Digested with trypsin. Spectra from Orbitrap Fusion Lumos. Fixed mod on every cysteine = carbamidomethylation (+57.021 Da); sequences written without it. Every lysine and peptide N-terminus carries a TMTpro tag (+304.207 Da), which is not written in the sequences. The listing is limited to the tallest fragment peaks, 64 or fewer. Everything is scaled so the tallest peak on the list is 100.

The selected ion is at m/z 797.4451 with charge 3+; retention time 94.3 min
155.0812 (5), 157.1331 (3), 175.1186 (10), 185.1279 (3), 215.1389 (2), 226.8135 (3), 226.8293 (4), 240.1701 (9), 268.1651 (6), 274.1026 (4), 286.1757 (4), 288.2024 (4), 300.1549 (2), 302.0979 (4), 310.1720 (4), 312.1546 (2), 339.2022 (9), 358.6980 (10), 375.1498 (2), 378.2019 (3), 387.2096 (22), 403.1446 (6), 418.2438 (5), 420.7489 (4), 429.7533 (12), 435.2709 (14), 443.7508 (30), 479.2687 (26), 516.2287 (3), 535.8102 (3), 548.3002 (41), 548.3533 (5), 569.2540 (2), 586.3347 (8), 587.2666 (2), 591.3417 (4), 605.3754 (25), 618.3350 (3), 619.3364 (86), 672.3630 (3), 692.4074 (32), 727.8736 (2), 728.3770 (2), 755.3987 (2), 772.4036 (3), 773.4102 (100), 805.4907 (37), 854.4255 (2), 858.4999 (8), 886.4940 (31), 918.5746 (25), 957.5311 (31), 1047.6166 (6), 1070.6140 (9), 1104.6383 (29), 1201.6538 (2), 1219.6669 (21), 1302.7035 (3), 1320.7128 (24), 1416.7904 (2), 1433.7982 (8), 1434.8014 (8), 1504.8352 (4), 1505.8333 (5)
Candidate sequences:
1. GADAPGIALTDGEILSGIFLR - very strong
PTMs: only the fixed ones; Chemical formula: C101[13C]7H177N25[15N]2O33; Theoretical neutral mass: 2389.3178 Da; Precursor error: -1.8 ppm; Share of listed intensity explained: 79%; Measured neutral mass: 2389.313 Da; Stretches of unproven order: G1-D3, P5-G6
Fragment ions:
- PG internal, 155.0812
- IA-CO internal, 157.1331
- y1, 175.1186
- IA internal, 185.1279
- LT internal, 215.1389
- PGI internal, 268.1651
- TDG internal, 274.1026
- ALT internal, 286.1757
- y2, 288.2024
- GEI internal, 300.1549
- DGE internal, 302.0979
- APGI internal, 339.2022
- TDGE internal, 403.1446
- y3-NH3, 418.2438
- y3, 435.2709
- b3, 548.3002
- y4, 548.3533
- a4, 591.3417
- y5, 605.3754
- b4, 619.3364
- y6, 692.4074
- b6-H2O, 755.3987
- b6, 773.4102
- y7, 805.4907
- a7, 858.4999
- b7, 886.4940
- y8, 918.5746
- b8, 957.5311
- y9, 1047.6166
- b9, 1070.6140
- y10, 1104.6383
- y11-H2O, 1201.6538
- y11, 1219.6669
- y12-H2O, 1302.7035
- y12, 1320.7128
- y13, 1433.7982
- y13 iso1, 1434.8014
- y14, 1504.8352
- y14 iso1, 1505.8333